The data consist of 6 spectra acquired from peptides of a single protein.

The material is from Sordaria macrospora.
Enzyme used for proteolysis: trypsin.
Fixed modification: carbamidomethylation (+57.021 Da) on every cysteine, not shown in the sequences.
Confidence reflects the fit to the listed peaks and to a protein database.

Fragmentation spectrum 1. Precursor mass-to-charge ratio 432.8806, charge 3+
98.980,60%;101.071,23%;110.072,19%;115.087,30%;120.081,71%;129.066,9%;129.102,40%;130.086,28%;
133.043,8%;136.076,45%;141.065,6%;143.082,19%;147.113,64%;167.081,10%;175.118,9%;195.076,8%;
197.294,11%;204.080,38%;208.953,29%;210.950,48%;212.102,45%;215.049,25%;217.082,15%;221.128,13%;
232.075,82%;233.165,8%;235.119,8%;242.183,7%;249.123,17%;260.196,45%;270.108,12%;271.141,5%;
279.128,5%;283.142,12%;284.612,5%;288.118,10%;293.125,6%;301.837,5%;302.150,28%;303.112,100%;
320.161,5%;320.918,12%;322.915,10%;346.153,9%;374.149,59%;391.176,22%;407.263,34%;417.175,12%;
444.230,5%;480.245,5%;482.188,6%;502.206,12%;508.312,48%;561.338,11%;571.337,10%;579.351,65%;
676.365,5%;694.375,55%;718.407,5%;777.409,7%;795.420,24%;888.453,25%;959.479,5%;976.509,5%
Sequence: ACAAQTDATFLK
Estimated confidence: almost certain
Annotation:
98.980,60% unknown;101.071,23% imm. Q;110.072,19% unknown;115.087,30% int. AA-CO;120.081,71% imm. F;129.066,9% unknown;129.102,40% y_1-H2O;130.086,28% y_1-NH3;
133.043,8% imm. C(cam);136.076,45% unknown;141.065,6% unknown;143.082,19% int. AA;147.113,64% y_1;167.081,10% unknown;175.118,9% unknown;195.076,8% unknown;
197.294,11% unknown;204.080,38% a_2;208.953,29% unknown;210.950,48% unknown;212.102,45% unknown;215.049,25% unknown;217.082,15% int. TD;221.128,13% int. TF-CO;
232.075,82% b_2;233.165,8% unknown;235.119,8% unknown;242.183,7% y_2-H2O;249.123,17% int. TF;260.196,45% y_2;270.108,12% int. TDA-H2O;271.141,5% int. AAQ;
279.128,5% unknown;283.142,12% unknown;284.612,5% unknown;288.118,10% int. TDA;293.125,6% unknown;301.837,5% unknown;302.150,28% int. ATF-H2O;303.112,100% b_3;
320.161,5% int. ATF;320.918,12% unknown;322.915,10% unknown;346.153,9% a_4;374.149,59% b_4;391.176,22% unknown;407.263,34% y_3;417.175,12% unknown;
444.230,5% unknown;480.245,5% unknown;482.188,6% unknown;502.206,12% b_5;508.312,48% y_4;561.338,11% y_5-H2O;571.337,10% unknown;579.351,65% y_5;
676.365,5% y_6-H2O;694.375,55% y_6;718.407,5% unknown;777.409,7% y_7-H2O;795.420,24% y_7;888.453,25% unknown;959.479,5% unknown;976.509,5% y_9-H2O

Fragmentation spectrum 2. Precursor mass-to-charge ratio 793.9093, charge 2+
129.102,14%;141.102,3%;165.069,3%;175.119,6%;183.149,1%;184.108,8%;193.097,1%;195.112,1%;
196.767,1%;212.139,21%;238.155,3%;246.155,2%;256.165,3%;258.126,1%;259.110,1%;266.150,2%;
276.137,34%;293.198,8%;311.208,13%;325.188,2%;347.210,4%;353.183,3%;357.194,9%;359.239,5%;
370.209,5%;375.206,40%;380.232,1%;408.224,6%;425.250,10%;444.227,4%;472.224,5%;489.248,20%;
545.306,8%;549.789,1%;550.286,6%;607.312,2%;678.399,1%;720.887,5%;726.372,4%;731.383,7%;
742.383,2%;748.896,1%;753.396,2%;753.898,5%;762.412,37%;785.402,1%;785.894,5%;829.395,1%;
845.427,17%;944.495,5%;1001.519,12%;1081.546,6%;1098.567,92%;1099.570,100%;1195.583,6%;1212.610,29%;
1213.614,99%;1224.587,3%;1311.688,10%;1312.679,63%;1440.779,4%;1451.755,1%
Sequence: M[Oxidation]KVNPGVNWGELAR
Estimated confidence: almost certain
Annotation:
129.102,14% unknown;141.102,3% unknown;165.069,3% unknown;175.119,6% y_1;183.149,1% unknown;184.108,8% unknown;193.097,1% unknown;195.112,1% unknown;
196.767,1% unknown;212.139,21% b_2-CH4SO;238.155,3% unknown;246.155,2% y_2;256.165,3% unknown;258.126,1% b_2-H2O;259.110,1% b_2-NH3;266.150,2% unknown;
276.137,34% b_2;293.198,8% unknown;311.208,13% b_3-CH4SO;325.188,2% unknown;347.210,4% a_3;353.183,3% unknown;357.194,9% b_3-H2O;359.239,5% y_3;
370.209,5% unknown;375.206,40% b_3;380.232,1% unknown;408.224,6% unknown;425.250,10% b_4-CH4SO;444.227,4% unknown;472.224,5% b_4-NH3;489.248,20% b_4;
545.306,8% y_5;549.789,1% y_10++;550.286,6% unknown;607.312,2% unknown;678.399,1% unknown;720.887,5% unknown;726.372,4% unknown;731.383,7% y_6;
742.383,2% unknown;748.896,1% unknown;753.396,2% unknown;753.898,5% unknown;762.412,37% unknown;785.402,1% precursor-NH3++;785.894,5% unknown;829.395,1% unknown;
845.427,17% y_7;944.495,5% y_8;1001.519,12% y_9;1081.546,6% unknown;1098.567,92% y_10;1099.570,100% y_10 isotope;1195.583,6% y_11-NH3;1212.610,29% y_11;
1213.614,99% unknown;1224.587,3% unknown;1311.688,10% y_12;1312.679,63% unknown;1440.779,4% unknown;1451.755,1% unknown

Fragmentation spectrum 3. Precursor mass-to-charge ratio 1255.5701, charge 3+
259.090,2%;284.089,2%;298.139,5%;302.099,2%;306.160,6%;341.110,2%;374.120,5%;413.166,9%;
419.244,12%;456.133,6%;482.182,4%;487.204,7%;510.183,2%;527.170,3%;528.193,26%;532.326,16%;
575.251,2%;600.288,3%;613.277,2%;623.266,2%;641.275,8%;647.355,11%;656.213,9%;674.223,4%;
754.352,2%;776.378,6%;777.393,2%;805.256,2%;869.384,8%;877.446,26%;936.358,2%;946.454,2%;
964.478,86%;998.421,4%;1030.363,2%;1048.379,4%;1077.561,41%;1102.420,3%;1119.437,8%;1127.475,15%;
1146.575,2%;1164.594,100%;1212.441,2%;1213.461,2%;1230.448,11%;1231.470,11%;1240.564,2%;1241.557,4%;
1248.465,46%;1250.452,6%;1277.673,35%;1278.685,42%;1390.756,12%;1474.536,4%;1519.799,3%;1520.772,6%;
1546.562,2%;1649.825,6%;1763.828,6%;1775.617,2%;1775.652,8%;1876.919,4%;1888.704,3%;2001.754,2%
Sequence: EGDGDAEMKDAEPEADDILDEEILSLSTEDILMR
Estimated confidence: almost certain
Annotation:
259.090,2% int. EE;284.089,2% b_3-H2O;298.139,5% int. AEP;302.099,2% b_3;306.160,6% y_2;341.110,2% b_4-H2O;374.120,5% int. DEE;413.166,9% int. DAEP;
419.244,12% y_3;456.133,6% b_5-H2O;482.182,4% unknown;487.204,7% int. LDEE;510.183,2% unknown;527.170,3% b_6-H2O;528.193,26% int. PEADD;532.326,16% y_4;
575.251,2% unknown;600.288,3% unknown;613.277,2% unknown;623.266,2% unknown;641.275,8% int. PEADDI;647.355,11% y_5;656.213,9% b_7-H2O;674.223,4% b_7;
754.352,2% unknown;776.378,6% unknown;777.393,2% unknown;805.256,2% b_8;869.384,8% unknown;877.446,26% y_7;936.358,2% b_18-NH3++;946.454,2% y_8-H2O;
964.478,86% y_8;998.421,4% unknown;1030.363,2% b_10-H2O;1048.379,4% b_10;1077.561,41% y_9;1102.420,3% unknown;1119.437,8% b_11;1127.475,15% unknown;
1146.575,2% y_10-H2O;1164.594,100% y_10;1212.441,2% unknown;1213.461,2% unknown;1230.448,11% b_12-H2O;1231.470,11% unknown;1240.564,2% unknown;1241.557,4% unknown;
1248.465,46% b_12;1250.452,6% unknown;1277.673,35% y_11;1278.685,42% y_11 isotope;1390.756,12% y_12;1474.536,4% b_14;1519.799,3% y_13;1520.772,6% unknown;
1546.562,2% unknown;1649.825,6% unknown;1763.828,6% unknown;1775.617,2% unknown;1775.652,8% b_17;1876.919,4% unknown;1888.704,3% b_18;2001.754,2% unknown

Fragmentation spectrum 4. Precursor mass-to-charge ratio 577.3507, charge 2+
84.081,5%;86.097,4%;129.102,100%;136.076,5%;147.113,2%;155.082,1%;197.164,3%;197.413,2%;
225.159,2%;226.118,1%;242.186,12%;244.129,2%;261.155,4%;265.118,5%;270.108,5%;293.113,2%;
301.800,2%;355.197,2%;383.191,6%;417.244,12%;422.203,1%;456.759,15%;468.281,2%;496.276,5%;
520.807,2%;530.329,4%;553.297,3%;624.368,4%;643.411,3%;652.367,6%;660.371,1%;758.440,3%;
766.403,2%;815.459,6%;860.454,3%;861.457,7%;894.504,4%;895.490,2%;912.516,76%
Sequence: LKPGDLIGVNK
Estimated confidence: almost certain
Annotation:
84.081,5% imm. K-NH3;86.097,4% imm. L/I;129.102,100% y_1-H2O;136.076,5% unknown;147.113,2% y_1;155.082,1% int. PG;197.164,3% unknown;197.413,2% unknown;
225.159,2% b_2-NH3;226.118,1% unknown;242.186,12% b_2;244.129,2% y_2-NH3;261.155,4% y_2;265.118,5% unknown;270.108,5% int. PGD;293.113,2% unknown;
301.800,2% unknown;355.197,2% unknown;383.191,6% int. PGDL;417.244,12% y_4;422.203,1% unknown;456.759,15% y_9++;468.281,2% unknown;496.276,5% int. PGDLI;
520.807,2% y_10++;530.329,4% y_5;553.297,3% int. PGDLIG;624.368,4% b_6;643.411,3% y_6;652.367,6% unknown;660.371,1% unknown;758.440,3% y_7;
766.403,2% unknown;815.459,6% y_8;860.454,3% unknown;861.457,7% unknown;894.504,4% y_9-H2O;895.490,2% y_9-NH3;912.516,76% y_9

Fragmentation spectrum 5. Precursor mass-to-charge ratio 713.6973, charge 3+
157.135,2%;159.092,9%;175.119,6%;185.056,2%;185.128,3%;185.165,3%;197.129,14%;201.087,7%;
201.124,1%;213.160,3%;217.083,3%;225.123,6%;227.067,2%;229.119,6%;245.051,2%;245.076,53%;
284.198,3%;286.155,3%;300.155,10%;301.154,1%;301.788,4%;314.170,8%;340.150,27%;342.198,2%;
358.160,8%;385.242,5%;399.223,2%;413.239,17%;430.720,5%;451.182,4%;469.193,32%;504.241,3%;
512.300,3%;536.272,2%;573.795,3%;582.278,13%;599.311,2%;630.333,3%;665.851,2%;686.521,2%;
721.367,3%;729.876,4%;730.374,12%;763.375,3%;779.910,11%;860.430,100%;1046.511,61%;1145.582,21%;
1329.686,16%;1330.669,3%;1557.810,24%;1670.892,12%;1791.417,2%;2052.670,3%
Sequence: [Gln->pyro-Glu]-QIDELVEAIVWPMKEAER
Estimated confidence: almost certain
Annotation:
157.135,2% int. AI-CO;159.092,9% imm. W;175.119,6% y_1;185.056,2% unknown;185.128,3% int. AI;185.165,3% int. LV-CO;197.129,14% a_2;201.087,7% int. EA;
201.124,1% int. ID-CO;213.160,3% int. LV;217.083,3% int. DE-CO;225.123,6% b_2;227.067,2% int. DE-H2O;229.119,6% int. ID;245.051,2% unknown;245.076,53% int. DE;
284.198,3% int. AIV;286.155,3% y_2-H2O;300.155,10% int. VEA;301.154,1% unknown;301.788,4% unknown;314.170,8% int. EAI;340.150,27% b_3;342.198,2% unknown;
358.160,8% int. IDE;385.242,5% unknown;399.223,2% unknown;413.239,17% int. LVEA;430.720,5% y_7++;451.182,4% b_4-H2O;469.193,32% b_4;504.241,3% y_4;
512.300,3% unknown;536.272,2% unknown;573.795,3% unknown;582.278,13% b_5;599.311,2% unknown;630.333,3% unknown;665.851,2% unknown;686.521,2% unknown;
721.367,3% y_12-NH3++;729.876,4% y_12++;730.374,12% unknown;763.375,3% y_6;779.910,11% unknown;860.430,100% y_7;1046.511,61% y_8;1145.582,21% y_9;
1329.686,16% y_11;1330.669,3% unknown;1557.810,24% y_13;1670.892,12% y_14;1791.417,2% unknown;2052.670,3% unknown

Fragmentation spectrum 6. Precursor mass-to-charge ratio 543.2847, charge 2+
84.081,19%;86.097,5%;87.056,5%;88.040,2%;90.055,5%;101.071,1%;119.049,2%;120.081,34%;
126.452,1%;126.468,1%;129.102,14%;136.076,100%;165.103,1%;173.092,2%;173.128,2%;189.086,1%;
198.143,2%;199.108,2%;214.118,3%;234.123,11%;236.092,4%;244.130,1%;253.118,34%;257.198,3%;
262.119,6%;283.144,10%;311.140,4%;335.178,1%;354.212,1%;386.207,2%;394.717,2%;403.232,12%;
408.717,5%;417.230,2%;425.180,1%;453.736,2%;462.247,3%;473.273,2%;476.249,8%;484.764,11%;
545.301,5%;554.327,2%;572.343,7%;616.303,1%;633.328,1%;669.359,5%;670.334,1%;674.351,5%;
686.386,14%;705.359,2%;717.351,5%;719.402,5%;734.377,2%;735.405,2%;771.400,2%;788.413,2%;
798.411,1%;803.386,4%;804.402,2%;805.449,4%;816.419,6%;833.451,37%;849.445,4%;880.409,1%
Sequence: KKDTVNFYA
Estimated confidence: almost certain
Annotation:
84.081,19% imm. K-NH3;86.097,5% unknown;87.056,5% imm. N;88.040,2% imm. D;90.055,5% y_1;101.071,1% unknown;119.049,2% unknown;120.081,34% imm. F;
126.452,1% unknown;126.468,1% unknown;129.102,14% unknown;136.076,100% imm. Y;165.103,1% unknown;173.092,2% unknown;173.128,2% unknown;189.086,1% unknown;
198.143,2% unknown;199.108,2% unknown;214.118,3% int. VN;234.123,11% int. NF-CO;236.092,4% unknown;244.130,1% int. KD;253.118,34% y_2;257.198,3% b_2;
262.119,6% int. NF;283.144,10% int. FY-CO;311.140,4% int. FY;335.178,1% b_6-NH3++;354.212,1% b_3-H2O;386.207,2% unknown;394.717,2% unknown;403.232,12% unknown;
408.717,5% b_7-NH3++;417.230,2% b_7++;425.180,1% int. NFY;453.736,2% unknown;462.247,3% unknown;473.273,2% b_4;476.249,8% unknown;484.764,11% unknown;
545.301,5% unknown;554.327,2% b_5-H2O;572.343,7% b_5;616.303,1% unknown;633.328,1% unknown;669.359,5% b_6-NH3;670.334,1% unknown;674.351,5% unknown;
686.386,14% b_6;705.359,2% unknown;717.351,5% unknown;719.402,5% unknown;734.377,2% unknown;735.405,2% unknown;771.400,2% unknown;788.413,2% unknown;
798.411,1% unknown;803.386,4% unknown;804.402,2% unknown;805.449,4% unknown;816.419,6% b_7-NH3;833.451,37% b_7;849.445,4% unknown;880.409,1% unknown

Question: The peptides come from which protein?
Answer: 26S proteasome regulatory subunit 6A (SMACR_07333, A0A8S8ZH55).

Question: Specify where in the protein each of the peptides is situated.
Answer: EGDGDAEMKDAEPEADDILDEEILSLSTEDILMR (31-64), LKPGDLIGVNK (166-176), QIDELVEAIVWPMKEAER (215-232), ACAAQTDATFLK (260-271), MKVNPGVNWGELAR (394-407), KKDTVNFYA (452-460).

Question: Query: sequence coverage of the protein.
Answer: Of 460 residues, they cover 98 (21%).